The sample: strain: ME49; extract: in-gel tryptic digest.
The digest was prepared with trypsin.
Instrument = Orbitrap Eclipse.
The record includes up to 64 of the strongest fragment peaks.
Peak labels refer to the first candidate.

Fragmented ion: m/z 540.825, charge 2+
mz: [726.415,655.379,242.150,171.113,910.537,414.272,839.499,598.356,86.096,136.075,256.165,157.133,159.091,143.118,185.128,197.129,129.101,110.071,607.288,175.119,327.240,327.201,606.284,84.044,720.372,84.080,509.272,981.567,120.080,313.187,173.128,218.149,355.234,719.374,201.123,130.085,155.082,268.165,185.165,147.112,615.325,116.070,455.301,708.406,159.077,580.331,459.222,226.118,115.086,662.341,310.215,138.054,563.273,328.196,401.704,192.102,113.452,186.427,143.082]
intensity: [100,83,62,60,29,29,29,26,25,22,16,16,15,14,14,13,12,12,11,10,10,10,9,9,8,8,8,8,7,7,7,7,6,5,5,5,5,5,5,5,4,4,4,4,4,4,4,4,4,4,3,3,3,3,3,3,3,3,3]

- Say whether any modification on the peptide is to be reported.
  Negative.

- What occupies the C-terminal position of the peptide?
  Lysine (K).

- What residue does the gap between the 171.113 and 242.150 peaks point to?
  The gap amounts to 71.037; the matching residue is alanine (A) at residue mass 71.037.

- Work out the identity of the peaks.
  147.112 → y1 +K
218.149 → y2 +A
414.272 → y4 +PV
598.356 → y6 +PS
655.379 → y7 +G
328.196 → y7^2+
726.415 → y8 +A
839.499 → y9 +L
910.537 → y10 +A
981.567 → y11 +A
171.113 → b2 +VA
242.150 → b3 +A
355.234 → b4 +L
129.101 → y1-H2O
130.085 → y1-NH3
201.123 → y2-NH3
708.406 → y8-H2O
143.118 → a2
327.240 → a4
115.086 → int AA-CO
143.082 → int AA
155.082 → int GP
157.133 → int AL-CO
185.128 → int AL
197.129 → int PV
226.118 → int AGP
256.165 → int AAL
268.165 → int PVA
313.187 → int ALAG
327.201 → int AALA
84.080 → imm. K-NH3
86.096 → imm. L/I

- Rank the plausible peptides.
  VAALAGPSPVAK
Confidence in the match: 99%
Runners-up: none in contention

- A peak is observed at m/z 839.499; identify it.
  m/z: 839.499 | Ion: y9 | Description: the last 9 residues (LAGPSPVAK), charge 1+